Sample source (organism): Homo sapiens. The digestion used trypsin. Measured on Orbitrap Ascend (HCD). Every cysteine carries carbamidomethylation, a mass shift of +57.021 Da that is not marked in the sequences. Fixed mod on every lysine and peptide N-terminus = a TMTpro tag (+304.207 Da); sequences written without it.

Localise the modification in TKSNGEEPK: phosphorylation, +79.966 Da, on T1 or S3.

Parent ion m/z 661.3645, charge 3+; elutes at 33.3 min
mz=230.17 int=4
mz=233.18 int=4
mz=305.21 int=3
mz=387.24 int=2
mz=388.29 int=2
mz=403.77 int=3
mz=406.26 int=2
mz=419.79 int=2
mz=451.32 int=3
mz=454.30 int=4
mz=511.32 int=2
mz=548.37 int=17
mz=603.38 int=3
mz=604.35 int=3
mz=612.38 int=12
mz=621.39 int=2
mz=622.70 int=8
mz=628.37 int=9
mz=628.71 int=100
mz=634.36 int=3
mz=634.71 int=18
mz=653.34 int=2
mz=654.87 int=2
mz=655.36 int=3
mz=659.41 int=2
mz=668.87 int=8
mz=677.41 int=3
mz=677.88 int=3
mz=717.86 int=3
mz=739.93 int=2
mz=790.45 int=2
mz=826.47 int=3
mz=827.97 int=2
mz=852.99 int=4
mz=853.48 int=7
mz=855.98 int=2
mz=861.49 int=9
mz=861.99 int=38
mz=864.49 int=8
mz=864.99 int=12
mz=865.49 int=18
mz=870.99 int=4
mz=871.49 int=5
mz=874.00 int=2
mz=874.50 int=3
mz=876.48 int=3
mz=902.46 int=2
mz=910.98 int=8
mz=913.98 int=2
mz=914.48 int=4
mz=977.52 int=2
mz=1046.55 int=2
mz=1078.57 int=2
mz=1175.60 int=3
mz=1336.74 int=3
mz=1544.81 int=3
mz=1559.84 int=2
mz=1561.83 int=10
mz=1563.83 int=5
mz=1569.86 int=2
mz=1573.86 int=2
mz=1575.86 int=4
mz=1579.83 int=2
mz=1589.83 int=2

The peptide is TKS[Phospho]NGEEPK; the site is S3. A modification at S3 accounts for b1+ at 406.26 and b2++ at 419.79, whereas one at T1 does not.

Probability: 99%
Fragment assignments:
305.21 intact tag
406.26 b1+
419.79 b2++
451.32 y1+
454.30 b3-H3PO4++
511.32 b4-H3PO4++
548.37 y2+
604.35 b6-H3PO4++
628.71 prec-H3PO4+++
653.34 b6++
655.36 prec-H2O+++
659.41 y3-H2O+
668.87 b7-H3PO4++
677.41 y3+
717.86 b7++
739.93 y8-H3PO4++
977.52 y6+
1046.55 y7-H3PO4+
1336.74 b7-H3PO4+